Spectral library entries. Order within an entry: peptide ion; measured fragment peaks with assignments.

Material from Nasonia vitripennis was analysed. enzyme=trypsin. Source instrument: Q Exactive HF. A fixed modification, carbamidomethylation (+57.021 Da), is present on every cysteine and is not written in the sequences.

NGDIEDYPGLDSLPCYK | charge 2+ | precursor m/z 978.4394
136.076/139 = Imm-Y,147.113/59 = y1,155.045/51 = b2-NH3,172.072/308 = b2,
175.119/48,185.165/91,201.123/55 = internal SL,213.159/93,
225.098/149,240.135/59,251.102/40,258.090/60 = internal PC,
270.072/54 = b3-NH3,287.098/540 = b3,310.176/69 = y2,315.203/58,
338.181/139,353.217/45,355.161/39,358.160/75 = internal DIE,
372.187/60 = a4,380.144/44,383.197/102,400.183/91 = b4,
405.142/59,432.245/94,451.266/49,468.256/97,
470.209/60 = y3,518.223/39,529.226/68 = b5,565.296/51,
567.259/1000 = y4,569.259/64,575.280/58 = y10^2,583.296/40,
609.217/44,626.238/53 = b6-H2O,627.225/51 = b6-NH3,644.250/109 = b6,
680.344/68 = y5,767.374/160 = y6,790.289/56 = b7-NH3,807.313/70 = b7,
861.917/42,882.403/115 = y7,995.487/38 = y8,1052.506/90 = y9,
1131.557/47 = y10-H2O,1149.560/960 = y10,1157.540/43,1189.554/50,
1192.098/51,1227.039/43,1241.632/50,1298.159/45,
1312.625/152 = y11,1345.644/39,1354.709/42,1427.653/139 = y12,
1505.656/55,1556.694/128 = y13,1558.683/47,1722.839/57
Probability: 99%

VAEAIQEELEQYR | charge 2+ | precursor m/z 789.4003
110.071/458,120.081/602,126.055/227,129.102/1000,
130.086/186,136.076/605 = Imm-Y,138.055/299,143.082/197,
143.118/335 = a2,147.112/315,157.134/159,171.113/817 = b2,
175.119/718 = y1,183.149/192,185.164/247,187.072/166,
187.145/176,197.128/152,200.139/191,201.088/263,
201.124/154,204.087/285,211.144/155,212.103/155,
215.139/214,228.135/170,242.150/176,244.166/290,
251.149/264,258.109/206,272.125/201 = internal AEA,300.154/395 = b3,
302.506/167,303.177/197,312.191/401,336.673/305,
338.182/218 = y2,371.191/542 = b4,375.203/166,411.261/156,
466.242/175 = y3,498.233/154,595.290/224 = y4,654.334/244,
708.369/241 = y5,714.415/318,715.408/195,756.454/286,
827.509/319,828.500/152,837.410/338 = y6,940.591/372,
949.468/156,966.451/593 = y7,970.478/644,979.480/427,
1039.655/188,1076.513/175 = y8-H2O,1077.492/293 = y8-NH3,1094.507/870 = y8,
1102.523/188,1207.595/367 = y9,1278.644/227 = y10,1286.619/376
Probability: 90%

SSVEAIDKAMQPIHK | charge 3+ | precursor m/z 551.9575
120.081/374,129.066/87,129.102/1000 = y1-H2O,130.086/165 = y1-NH3,
136.075/773,143.118/104,147.076/154 = a2,147.112/313 = y1,
157.133/78,159.112/82,169.097/83,169.133/189,
171.113/86,173.128/542,175.071/141 = b2,175.119/185,
183.149/81,185.164/172,197.128/103,201.123/316,
207.112/166,223.107/96,226.119/148,228.133/72,
229.117/155,233.164/74,235.143/271,244.129/85,
256.129/190 = b3-H2O,258.145/133,284.171/196 = y2,400.265/87,
466.727/162,494.309/150 = y4,524.254/89,534.284/77 = y9^2,
573.295/70,585.333/198,590.826/77 = y10^2,605.330/130 = y5-NH3,
610.318/71,613.348/193,623.312/71,626.347/230 = y11^2,
633.342/77,661.864/170,668.343/73,681.862/115 = y12-H2O^2,
690.864/222 = y12^2,702.831/114,707.335/99,734.363/206,
740.404/113 = y13^2,753.398/98 = y6,755.425/83,824.444/133 = y7,
843.396/435,844.438/87,864.468/120,870.474/130,
874.510/98,904.472/646,1006.457/124,1067.563/69 = y9
Probability: 99%

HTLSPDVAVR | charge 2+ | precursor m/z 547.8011
84.044/32,84.081/165,86.097/189 = Imm-L/I,110.071/1000 = Imm-H,
120.080/39,129.102/355,130.086/66,136.076/104,
138.066/64,147.113/162,159.091/134,166.097/35,
169.097/59,171.112/34 = internal VA,173.090/39,173.127/42 = internal LS-CO,
175.119/154 = y1,189.087/72,195.088/82,197.127/30,
201.122/33 = internal LS,211.117/40 = a2,217.081/58,221.101/38 = b2-H2O,
228.132/36,239.113/331 = b2,257.138/88,260.124/43,
268.165/97,270.181/100 = internal VAV,272.172/43,278.132/31,
284.156/30,285.134/80,290.161/48,313.224/44,
321.152/36,341.219/68,345.215/96,347.224/38,
424.256/54,430.719/38,432.240/33,439.236/108,
444.293/148 = y4,498.239/35,529.297/72,538.795/526 = parent-H2O^2,
563.332/47,633.297/33 = b6-H2O,656.373/103 = y6,657.364/35,
691.389/117,726.388/128,743.403/165 = y7,808.422/46,
809.412/41,811.435/34,856.488/319 = y8,877.470/53,
955.469/31,956.477/33,957.534/213 = y9,967.523/118
Probability: 99%